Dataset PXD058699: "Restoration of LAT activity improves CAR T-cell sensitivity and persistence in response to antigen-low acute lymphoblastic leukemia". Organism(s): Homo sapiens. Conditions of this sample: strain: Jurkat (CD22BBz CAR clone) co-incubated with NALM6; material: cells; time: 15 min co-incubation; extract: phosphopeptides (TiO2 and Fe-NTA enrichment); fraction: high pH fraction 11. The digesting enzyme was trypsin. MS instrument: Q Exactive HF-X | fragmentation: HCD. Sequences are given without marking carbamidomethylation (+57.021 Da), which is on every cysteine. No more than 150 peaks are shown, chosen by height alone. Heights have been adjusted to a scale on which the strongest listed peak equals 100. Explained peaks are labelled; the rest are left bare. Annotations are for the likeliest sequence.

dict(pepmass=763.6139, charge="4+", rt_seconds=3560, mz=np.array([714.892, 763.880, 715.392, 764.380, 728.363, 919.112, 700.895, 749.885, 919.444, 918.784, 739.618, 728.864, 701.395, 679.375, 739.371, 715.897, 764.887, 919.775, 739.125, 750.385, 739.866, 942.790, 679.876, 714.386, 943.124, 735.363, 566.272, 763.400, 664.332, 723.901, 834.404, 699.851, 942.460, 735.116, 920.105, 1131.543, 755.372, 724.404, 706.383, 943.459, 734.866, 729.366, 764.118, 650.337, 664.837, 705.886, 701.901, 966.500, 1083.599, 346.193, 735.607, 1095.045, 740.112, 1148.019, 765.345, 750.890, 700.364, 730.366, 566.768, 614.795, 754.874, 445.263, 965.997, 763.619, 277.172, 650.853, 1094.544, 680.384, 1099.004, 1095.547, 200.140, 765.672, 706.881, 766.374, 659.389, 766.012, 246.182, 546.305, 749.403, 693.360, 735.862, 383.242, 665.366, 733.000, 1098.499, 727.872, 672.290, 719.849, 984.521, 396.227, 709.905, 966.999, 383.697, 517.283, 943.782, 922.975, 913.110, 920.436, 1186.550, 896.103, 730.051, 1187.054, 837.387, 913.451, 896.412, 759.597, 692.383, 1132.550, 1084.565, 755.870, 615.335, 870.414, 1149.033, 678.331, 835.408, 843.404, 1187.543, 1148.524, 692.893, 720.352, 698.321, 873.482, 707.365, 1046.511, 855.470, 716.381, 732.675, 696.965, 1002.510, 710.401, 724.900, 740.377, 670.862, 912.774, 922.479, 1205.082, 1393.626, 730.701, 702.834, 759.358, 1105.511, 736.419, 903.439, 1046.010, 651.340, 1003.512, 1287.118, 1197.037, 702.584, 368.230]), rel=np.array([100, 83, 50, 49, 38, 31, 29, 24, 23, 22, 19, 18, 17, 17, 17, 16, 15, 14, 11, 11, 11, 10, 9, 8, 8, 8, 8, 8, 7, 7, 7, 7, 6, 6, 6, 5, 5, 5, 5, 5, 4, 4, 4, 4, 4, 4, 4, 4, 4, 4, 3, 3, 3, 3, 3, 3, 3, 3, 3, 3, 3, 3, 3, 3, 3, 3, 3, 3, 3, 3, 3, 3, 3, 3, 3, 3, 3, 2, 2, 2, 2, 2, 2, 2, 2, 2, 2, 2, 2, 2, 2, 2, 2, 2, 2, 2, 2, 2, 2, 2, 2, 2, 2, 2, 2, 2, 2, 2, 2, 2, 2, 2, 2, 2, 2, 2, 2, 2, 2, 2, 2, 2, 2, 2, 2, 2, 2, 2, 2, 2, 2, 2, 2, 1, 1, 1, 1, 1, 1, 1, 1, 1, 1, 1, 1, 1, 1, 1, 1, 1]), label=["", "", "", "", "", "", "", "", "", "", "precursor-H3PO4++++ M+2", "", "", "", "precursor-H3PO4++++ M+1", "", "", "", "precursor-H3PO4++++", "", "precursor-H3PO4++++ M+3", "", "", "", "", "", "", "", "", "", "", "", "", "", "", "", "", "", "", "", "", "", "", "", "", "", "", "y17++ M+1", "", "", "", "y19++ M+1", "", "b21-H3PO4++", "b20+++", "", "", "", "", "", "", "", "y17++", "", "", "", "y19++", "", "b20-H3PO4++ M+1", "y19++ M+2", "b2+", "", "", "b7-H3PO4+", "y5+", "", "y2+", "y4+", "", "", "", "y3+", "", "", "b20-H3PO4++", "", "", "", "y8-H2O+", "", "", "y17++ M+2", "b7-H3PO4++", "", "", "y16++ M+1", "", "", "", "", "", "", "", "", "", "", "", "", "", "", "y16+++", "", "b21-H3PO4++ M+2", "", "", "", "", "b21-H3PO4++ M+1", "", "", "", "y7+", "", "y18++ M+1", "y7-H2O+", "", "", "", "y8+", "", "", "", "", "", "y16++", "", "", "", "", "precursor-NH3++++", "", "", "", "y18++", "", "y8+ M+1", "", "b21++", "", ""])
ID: KAPS[Phospho]RDEPCSSTSRPALEEDVIYHVK
Estimated confidence: probable
Mods: phosphorylation on S4
Chemical formula: C126H204N37O47PS
Calculated mass: 3050.4169 Da
Precursor error: +3.2 ppm
Share of listed intensity explained: 13%
Cleavages seen: 12 of 25
Taxon: Homo sapiens
Precursor neutral mass: 3050.426 Da
Order not fixed by the main ion series: K1-A2, P3-E7, S11-E18, V25-K26